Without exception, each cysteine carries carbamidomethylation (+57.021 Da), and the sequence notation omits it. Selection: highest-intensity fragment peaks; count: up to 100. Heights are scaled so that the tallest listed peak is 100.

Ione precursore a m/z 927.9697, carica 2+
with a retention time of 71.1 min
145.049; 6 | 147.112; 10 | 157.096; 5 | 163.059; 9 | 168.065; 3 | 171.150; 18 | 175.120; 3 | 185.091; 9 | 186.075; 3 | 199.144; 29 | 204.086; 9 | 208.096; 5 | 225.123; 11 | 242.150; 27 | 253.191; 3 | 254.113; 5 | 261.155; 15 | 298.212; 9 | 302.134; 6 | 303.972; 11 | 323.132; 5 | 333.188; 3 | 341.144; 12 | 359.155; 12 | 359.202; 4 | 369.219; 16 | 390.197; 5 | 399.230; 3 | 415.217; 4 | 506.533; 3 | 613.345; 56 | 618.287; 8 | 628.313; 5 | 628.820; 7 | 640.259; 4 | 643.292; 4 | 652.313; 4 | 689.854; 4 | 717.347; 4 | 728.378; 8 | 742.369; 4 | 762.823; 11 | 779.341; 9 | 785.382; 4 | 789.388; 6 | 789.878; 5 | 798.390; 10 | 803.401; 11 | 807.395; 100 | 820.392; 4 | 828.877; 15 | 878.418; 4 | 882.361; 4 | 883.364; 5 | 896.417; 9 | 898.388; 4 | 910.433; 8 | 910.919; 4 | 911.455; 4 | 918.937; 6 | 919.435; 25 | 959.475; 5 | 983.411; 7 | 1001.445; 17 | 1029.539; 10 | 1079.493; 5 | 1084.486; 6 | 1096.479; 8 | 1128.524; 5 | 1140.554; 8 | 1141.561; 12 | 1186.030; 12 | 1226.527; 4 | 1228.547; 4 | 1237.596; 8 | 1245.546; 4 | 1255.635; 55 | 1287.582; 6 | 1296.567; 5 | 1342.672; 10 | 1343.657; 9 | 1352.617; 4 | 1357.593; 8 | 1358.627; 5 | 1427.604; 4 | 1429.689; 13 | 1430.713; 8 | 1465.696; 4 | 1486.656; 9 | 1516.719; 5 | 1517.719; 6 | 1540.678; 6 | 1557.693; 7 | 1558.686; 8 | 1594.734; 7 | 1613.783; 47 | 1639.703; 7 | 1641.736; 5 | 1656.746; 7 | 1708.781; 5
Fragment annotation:
m/z 157.10: internal PS-CO
m/z 175.12: y(1)
m/z 185.09: internal PS
m/z 225.12: b(2)-NH3
m/z 242.15: b(2)
m/z 359.16: internal PSSS
m/z 369.22: y(3)
m/z 613.35: y(5)
m/z 628.31: y(11)(2+)
m/z 628.82: y(11)(2+) M+1
m/z 643.29: internal PETSLD
m/z 728.38: y(6)
m/z 798.39: y(15)-H2O(2+)
m/z 807.40: y(15)(2+)
m/z 910.43: b(9)-NH3
m/z 911.46: y(8)-NH3
m/z 919.44: precursor-NH3(2+)
m/z 1029.54: y(9)
m/z 1140.55: y(10)-H2O
m/z 1141.56: y(10)-NH3
m/z 1255.64: y(11)
m/z 1342.67: y(12)
m/z 1429.69: y(13)
m/z 1516.72: y(14)
m/z 1517.72: y(14) M+1
m/z 1613.78: y(15)
Call: LQPSSSPETSLDPFPPR, probability 99%
Monoisotopic mass: 1853.9159 Da
Mass error: +4.8 ppm
Share of listed intensity explained: 49%
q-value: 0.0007
From protein: Ataxin 2 like (ATXN2L, A0A3Q1MR95)
Order not shown by the fragments: L1-Q2, P7-E8, T9-L11, P13-F14

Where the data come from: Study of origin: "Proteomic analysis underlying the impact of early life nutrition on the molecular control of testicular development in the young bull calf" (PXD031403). Sample from Bos taurus. Sample conditions: material: testes parenchyma. Cleavage enzyme: trypsin. The spectra come from Q Exactive, and fragmentation was by HCD.